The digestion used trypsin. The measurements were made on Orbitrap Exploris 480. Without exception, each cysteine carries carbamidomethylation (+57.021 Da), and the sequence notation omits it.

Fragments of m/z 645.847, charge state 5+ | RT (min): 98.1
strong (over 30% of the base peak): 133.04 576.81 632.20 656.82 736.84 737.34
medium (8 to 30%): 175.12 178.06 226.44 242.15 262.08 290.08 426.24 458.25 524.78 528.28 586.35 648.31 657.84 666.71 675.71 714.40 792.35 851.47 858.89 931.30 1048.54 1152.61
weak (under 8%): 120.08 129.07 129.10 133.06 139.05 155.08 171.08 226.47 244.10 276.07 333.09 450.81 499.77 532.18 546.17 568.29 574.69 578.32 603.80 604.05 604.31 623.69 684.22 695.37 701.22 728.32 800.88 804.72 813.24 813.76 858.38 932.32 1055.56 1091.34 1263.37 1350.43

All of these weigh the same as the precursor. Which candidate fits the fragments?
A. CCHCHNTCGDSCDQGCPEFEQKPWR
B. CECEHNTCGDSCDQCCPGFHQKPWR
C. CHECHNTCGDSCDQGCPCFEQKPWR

B, peptide CECEHNTCGDSCDQCCPGFHQKPWR.

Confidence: confident
Peak labels:
120.08  imm(F)
133.04  a1
155.08  int. PG
175.12  y1
262.08  a2
276.07  int. CD
290.08  b2
333.09  int. CGD
426.24  y6++
458.25  y3
499.77  y7++
528.28  y8++
546.17  b8++
568.29  y9-NH3++
574.69  b9++
576.81  y9++
586.35  y4
623.69  b10-NH3++
632.20  b10++
648.31  y10-NH3++
656.82  y10++
666.71  b11-H2O++
675.71  b11++
714.40  y5
728.32  y11-NH3++
736.84  y11++
737.34  y11++ M+1
792.35  y12-NH3++
804.72  b13-NH3++
813.24  b13++
851.47  y6
858.38  y13++
858.89  y13++ M+1
931.30  b7
1055.56  y8
1091.34  b8
1152.61  y9
1263.37  b10
1350.43  b11